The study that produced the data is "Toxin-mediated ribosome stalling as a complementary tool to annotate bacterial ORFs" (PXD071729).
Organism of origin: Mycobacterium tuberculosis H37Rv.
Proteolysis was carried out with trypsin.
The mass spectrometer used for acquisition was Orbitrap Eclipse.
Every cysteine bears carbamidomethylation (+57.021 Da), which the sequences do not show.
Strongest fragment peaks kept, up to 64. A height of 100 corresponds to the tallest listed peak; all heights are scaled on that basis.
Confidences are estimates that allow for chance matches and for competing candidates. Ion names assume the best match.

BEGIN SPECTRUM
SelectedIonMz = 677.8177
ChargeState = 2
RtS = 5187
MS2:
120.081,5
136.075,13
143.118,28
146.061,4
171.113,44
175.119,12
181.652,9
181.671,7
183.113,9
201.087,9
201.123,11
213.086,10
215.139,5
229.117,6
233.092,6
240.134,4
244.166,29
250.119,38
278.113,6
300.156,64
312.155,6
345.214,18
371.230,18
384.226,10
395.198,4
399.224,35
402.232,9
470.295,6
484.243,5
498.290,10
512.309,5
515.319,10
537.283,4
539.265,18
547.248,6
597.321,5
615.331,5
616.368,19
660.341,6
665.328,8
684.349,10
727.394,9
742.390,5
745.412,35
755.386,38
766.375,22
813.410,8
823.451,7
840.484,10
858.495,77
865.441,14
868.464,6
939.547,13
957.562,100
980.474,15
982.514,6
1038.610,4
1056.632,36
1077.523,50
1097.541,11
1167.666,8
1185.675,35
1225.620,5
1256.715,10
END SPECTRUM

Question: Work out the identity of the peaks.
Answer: y1 +R at 175.119; y5 at 665.328; y6 +T at 766.375; y7 +V at 865.441; y8 +D at 980.474; y9 +P at 1077.523; y9^2 at 539.265; b2 +NY at 278.113; a2 at 250.119; immonium F at 120.081; immonium Y at 136.075

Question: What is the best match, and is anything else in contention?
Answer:
1. NYPDVTEVFDR: 0.99
Further peaks fit a co-eluting peptide: VAEVVLETLGTPK/2 at m/z 678.39, with b2 at 171.113; y2 at 244.166; b3 at 300.156; y3 at 345.214; b4 at 399.224; y4 at 402.232; b5 at 498.290; y5 at 515.319; y6 at 616.368; y7 at 745.412; y8 at 858.495; y9 at 957.562; y10 at 1056.632; y11 at 1185.675; y12 at 1256.715